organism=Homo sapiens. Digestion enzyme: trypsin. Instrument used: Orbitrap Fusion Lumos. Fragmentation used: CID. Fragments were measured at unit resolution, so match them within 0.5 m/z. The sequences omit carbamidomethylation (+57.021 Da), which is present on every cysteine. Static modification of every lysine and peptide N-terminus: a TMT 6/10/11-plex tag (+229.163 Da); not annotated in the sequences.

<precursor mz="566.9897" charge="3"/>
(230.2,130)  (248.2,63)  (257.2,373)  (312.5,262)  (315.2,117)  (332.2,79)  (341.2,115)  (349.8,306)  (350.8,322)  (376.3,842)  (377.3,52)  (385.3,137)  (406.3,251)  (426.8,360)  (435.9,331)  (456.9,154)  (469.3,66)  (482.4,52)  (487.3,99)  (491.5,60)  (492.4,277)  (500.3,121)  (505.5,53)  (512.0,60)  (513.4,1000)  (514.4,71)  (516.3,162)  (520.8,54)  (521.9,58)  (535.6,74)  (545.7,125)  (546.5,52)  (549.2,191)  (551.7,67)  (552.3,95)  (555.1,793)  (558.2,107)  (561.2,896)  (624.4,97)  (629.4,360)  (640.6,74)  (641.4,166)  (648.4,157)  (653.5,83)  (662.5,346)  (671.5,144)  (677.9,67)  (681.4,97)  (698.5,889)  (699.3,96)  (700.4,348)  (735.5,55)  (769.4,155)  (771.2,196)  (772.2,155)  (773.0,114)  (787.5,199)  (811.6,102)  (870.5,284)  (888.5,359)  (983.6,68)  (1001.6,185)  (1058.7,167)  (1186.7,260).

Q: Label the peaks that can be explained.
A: {"y1 +K": 376.3, "y2 +H": 513.4, "y2++": 257.2, "y3 +Q": 641.4, "y4 +G": 698.5, "y4++": 349.8, "y5 +L": 811.6, "y5++": 406.3, "y6++ +T": 456.9, "y7++ +S": 500.3, "y11++": 677.9, "b3 +DGN": 516.3, "b4 +L": 629.4, "b4++": 315.2, "b5 +A": 700.4, "b5++": 350.8, "b6 +S": 787.5, "b7 +T": 888.5, "b8 +L": 1001.6, "b9 +G": 1058.7, "b10 +Q": 1186.7, "b11++ +H": 662.5, "y3-NH3": 624.4, "y4-NH3": 681.4, "y7-H2O++": 491.5, "y10-H2O++": 640.6, "b6-H2O": 769.4, "b7-H2O": 870.5, "b7-H2O++": 435.9, "b8-H2O": 983.6, "b8-H2O++": 492.4, "b9-H2O++": 520.8, "b11-H2O++": 653.5, "precursor-H2O+++": 561.2, "y1 isotope": 377.3, "y2 isotope": 514.4, "y4 isotope": 699.3}

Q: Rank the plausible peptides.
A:
  DGNLASTLGQHK - 0.99

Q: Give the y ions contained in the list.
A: y1, y2, y3, y4, y5, y6, y7 and y11.

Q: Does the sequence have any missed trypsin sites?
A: Zero.

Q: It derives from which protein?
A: F-box-like/WD repeat-containing protein TBL1XR1 (TBL1XR1, Q9BZK7), residues 255 to 266 (shared; other genes: 1).